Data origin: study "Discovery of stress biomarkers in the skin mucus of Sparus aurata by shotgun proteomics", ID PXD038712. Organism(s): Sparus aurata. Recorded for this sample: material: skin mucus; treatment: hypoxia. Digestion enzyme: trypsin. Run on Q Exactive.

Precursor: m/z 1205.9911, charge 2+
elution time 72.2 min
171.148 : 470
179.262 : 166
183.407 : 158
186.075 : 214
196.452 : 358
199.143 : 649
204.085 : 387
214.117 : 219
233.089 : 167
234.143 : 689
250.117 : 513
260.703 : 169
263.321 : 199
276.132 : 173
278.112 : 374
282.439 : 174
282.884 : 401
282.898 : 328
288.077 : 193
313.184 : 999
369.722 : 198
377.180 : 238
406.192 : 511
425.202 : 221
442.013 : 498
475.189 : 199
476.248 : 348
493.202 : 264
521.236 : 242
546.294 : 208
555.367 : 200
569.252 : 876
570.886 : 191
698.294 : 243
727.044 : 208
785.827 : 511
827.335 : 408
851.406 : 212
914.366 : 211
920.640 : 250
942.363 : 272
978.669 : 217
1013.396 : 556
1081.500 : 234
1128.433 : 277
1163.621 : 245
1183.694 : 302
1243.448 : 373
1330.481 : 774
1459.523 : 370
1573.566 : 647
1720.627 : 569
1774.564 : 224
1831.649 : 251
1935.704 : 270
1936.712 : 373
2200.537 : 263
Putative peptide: VVNYSQFNESDDADEEYGDSK, probability 99%
Monoisotopic mass: 2409.9721 Da; Explained intensity: 60%; Bond coverage: 16 of 20; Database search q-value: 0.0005; Protein: Nuclear casein kinase and cyclin-dependent kinase substrate 1a (NUCKS1, A0A671VQ58); Observed mass: 2409.968 Da; Residues the ladder does not order: S5-Q6, G18-D19, S20-K21
What each peak is:
313.184: b3
569.252: y5
1330.481: y12
234.143: y2
199.143: b2
1573.566: y14
1720.627: y15
1013.396: y9
250.117: internal-NY-CO
406.192: y4
171.148: a2
827.335: y7
278.112: internal-NY
1936.712: y17 M+1
1243.448: y11
1459.523: y13
476.248: b4
1128.433: y10
942.363: y8
1935.704: y17
493.202: internal-NYSQ
1831.649: y16-NH3
698.294: y6
377.180: internal-VNY
214.117: internal-VN
276.132: internal-QF